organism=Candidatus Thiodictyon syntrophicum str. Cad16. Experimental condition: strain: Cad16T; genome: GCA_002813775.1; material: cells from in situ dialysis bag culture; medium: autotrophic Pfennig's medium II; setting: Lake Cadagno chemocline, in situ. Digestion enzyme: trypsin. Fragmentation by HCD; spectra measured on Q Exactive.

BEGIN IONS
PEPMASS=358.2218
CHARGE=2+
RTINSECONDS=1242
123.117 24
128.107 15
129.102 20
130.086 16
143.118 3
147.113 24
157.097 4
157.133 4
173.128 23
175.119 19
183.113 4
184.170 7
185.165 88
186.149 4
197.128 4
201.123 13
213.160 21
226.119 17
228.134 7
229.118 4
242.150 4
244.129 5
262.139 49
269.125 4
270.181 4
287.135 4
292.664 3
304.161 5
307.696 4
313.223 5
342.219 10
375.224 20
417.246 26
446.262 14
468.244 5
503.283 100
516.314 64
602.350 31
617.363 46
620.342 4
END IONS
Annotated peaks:
- y1 +K, 147.113
- y2 +D, 262.139
- y3 +L, 375.224
- y4 +A, 446.262
- y5 +G, 503.283
- y6 +V, 602.350
- b2 +IV, 213.160
- b3 +G, 270.181
- y1-H2O, 129.102
- y1-NH3, 130.086
- y2-H2O, 244.129
- a2, 185.165
- int VG, 157.097
- int LD-CO, 201.123
- int VGA, 228.134
- int LD, 229.118
- int GAL, 242.150
Interpretation: IVGALDK [99%]
Formula: C32H58N8O10
Theoretical neutral mass: 714.4276 Da
Intensity explained: 58%
Cleavages seen: 6 of 6
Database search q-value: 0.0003
Protein match: Dynamin family protein (THSYN_13840, A0A2K8U8N5)
Protein positions: 306-312
Order not shown by the fragments: none